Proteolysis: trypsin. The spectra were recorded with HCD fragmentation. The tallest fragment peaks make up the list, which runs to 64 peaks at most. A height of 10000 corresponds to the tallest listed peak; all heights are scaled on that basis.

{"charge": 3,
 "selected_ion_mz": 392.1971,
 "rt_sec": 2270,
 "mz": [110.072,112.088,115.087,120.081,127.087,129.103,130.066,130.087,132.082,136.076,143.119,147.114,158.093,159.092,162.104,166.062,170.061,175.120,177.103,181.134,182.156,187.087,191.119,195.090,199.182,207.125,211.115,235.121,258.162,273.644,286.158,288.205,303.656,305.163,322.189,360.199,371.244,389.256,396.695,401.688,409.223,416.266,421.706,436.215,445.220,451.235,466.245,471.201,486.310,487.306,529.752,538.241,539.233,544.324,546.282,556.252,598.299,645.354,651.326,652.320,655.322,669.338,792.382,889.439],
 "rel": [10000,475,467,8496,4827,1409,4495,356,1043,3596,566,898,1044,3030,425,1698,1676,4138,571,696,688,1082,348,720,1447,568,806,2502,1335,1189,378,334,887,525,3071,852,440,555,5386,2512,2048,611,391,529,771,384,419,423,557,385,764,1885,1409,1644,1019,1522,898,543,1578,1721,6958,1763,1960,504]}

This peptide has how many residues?
9 residues in total.

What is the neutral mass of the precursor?
1173.569 Da; that is (m/z − 1.00728) times 3.

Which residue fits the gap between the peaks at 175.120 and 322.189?
The spacing of 147.069 matches phenylalanine (F), whose residue mass is 147.068.

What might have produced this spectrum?
1. VWPHGFEFR 98%

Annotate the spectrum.
imm(H)	110.072
imm(F)	120.081
y5	655.322
y6^2	396.695
y1	175.120
y2	322.189
imm(W)	159.092
internal PH	235.121
y6	792.382
a2	258.162
y1-17	158.093
y4	598.299
y7^2	445.220
y8-17^2	529.752
internal HG	195.090
internal PH-28	207.125
y7-18^2	436.215
y2-17	305.163
y7	889.439
imm(R-17)	112.088
internal HGFE	471.201
y3	451.235
b2	286.158

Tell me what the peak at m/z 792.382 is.
That peak, m/z 792.382, is y6: the last 6 residues (HGFEFR), charge 1+.